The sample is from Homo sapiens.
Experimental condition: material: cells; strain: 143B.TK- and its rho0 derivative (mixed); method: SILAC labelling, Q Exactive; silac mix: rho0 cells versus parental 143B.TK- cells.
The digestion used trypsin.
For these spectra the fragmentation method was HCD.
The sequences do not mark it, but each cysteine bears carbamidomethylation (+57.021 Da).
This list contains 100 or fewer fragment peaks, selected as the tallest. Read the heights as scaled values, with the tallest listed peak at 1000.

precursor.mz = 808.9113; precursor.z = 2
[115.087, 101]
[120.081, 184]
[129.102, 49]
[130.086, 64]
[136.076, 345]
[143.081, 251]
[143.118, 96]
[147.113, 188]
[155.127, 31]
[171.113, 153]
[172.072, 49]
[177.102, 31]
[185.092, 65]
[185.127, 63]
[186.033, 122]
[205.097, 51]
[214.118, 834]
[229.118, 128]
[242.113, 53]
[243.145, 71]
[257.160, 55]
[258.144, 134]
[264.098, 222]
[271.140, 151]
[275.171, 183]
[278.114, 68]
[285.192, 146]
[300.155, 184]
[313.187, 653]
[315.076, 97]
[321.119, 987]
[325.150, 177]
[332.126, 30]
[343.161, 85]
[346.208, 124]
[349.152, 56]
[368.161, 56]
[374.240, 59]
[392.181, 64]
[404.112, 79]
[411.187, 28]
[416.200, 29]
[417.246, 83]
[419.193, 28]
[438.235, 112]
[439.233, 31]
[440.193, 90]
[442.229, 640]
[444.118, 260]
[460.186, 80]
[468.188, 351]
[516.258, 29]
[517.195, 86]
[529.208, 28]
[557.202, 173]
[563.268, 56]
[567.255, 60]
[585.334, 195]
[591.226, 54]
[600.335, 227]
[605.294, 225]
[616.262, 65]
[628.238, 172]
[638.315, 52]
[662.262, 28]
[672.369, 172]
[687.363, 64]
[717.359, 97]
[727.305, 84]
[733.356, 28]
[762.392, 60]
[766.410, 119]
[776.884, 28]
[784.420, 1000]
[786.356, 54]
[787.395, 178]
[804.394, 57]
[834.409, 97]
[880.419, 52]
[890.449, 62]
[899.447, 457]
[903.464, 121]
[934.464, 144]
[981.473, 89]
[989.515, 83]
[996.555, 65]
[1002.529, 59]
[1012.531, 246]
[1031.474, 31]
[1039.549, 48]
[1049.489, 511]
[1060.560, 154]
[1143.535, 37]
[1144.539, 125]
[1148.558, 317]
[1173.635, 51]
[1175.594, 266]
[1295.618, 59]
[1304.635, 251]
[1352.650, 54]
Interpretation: (carb)-VAVEYLDPSPEVQK, very strong, 99%
PTMs: carbamylation on the N-terminus | Elemental formula: C72H113N17O25 | Calculated mass: 1615.8094 Da | Backbone bonds with an ion: 12 of 13 | Protein: Mitotic checkpoint protein BUB3 (BUB3, O43684) | Location: 203-216 | Stretches of unproven order: P10-E11
Fragment matches: y1 = 147.113, y2 = 275.171, y3 = 374.240, y5 = 600.335, y6 = 687.363, y7 = 784.420, y8 = 899.447, y9 = 1012.531, y10 = 1175.594, y11 = 1304.635, b1 = 143.081, b2 = 214.118, b3 = 313.187, b4 = 442.229, b5 = 605.294, y1-H2O = 129.102, y1-NH3 = 130.086, y2-H2O = 257.160, y2-NH3 = 258.144, y7-H2O = 766.410, a1 = 115.087, a3 = 285.192, internal AV-CO = 143.118, internal AV = 171.113, internal PS = 185.092, internal VE = 229.118, internal AVE = 300.155, internal VEY = 392.181, internal PSPE = 411.187, internal PSPEVQ = 638.315, imm. Y = 136.076